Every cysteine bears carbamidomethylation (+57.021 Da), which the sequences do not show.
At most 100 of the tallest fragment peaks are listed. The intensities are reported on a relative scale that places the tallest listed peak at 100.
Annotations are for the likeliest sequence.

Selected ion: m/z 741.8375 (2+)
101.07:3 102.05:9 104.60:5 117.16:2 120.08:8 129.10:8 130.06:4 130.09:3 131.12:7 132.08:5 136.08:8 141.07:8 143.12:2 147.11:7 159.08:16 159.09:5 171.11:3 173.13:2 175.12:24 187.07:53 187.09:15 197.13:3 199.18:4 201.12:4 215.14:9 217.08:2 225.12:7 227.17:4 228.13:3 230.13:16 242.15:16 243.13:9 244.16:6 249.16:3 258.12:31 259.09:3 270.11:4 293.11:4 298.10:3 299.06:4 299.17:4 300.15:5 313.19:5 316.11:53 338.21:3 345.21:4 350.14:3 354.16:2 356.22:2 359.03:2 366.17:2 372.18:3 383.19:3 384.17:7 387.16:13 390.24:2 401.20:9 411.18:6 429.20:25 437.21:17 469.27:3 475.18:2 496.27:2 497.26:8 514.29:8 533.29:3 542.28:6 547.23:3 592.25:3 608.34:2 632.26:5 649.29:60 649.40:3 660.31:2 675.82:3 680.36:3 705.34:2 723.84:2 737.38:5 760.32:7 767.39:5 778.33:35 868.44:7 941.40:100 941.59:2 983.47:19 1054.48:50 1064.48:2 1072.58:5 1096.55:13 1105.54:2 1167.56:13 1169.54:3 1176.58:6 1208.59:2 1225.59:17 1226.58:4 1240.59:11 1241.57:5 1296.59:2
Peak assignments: 175.12 y1 +R | 437.21 y3 +FD | 649.29 y5 +PD | 778.33 y6 +E | 941.40 y7 +Y | 1054.48 y8 +L | 1167.56 y9 +L | 187.07 b2 +GE | 316.11 b3 +E | 429.20 b4 +L | 542.28 b5 +L | 705.34 b6 +Y | 632.26 y5-NH3 | 760.32 y6-H2O | 298.10 b3-H2O | 411.18 b4-H2O | 159.08 a2 | 401.20 a4 | 514.29 a5 | 199.18 int. LL-CO | 215.14 int. EL-CO | 225.12 int. EL-H2O | 227.17 int. LL | 243.13 int. EL | 259.09 int. EE | 293.11 int. YE | 338.21 int. ELL-H2O | 354.16 int. EEL-H2O | 356.22 int. ELL | 372.18 int. EEL | 390.24 int. LLY | 475.18 int. PDFD | 102.05 Imm-E | 120.08 Imm-F | 136.08 Imm-Y
Likeliest peptide: GEELLYEPDFDR
Match probability: 0.99
Other candidates: none in contention
Modified residues: none
Formula: C66H95N15O24
Calculated monoisotopic mass: 1481.6674 Da
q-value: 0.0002
Taxon: Marchantia polymorpha

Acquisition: The sample derives from Marchantia polymorpha. Conditions of this sample: run type: fraction series; material: thallus with rhizoids; pooled conditions: Tak-1, Tak-2, Mpfer-1, Mpmri-1; extract: strong cation exchange fractionation; fraction: SCX fraction 6. Protease used: trypsin. Instrument used: Q Exactive Plus. Fragmentation used: HCD.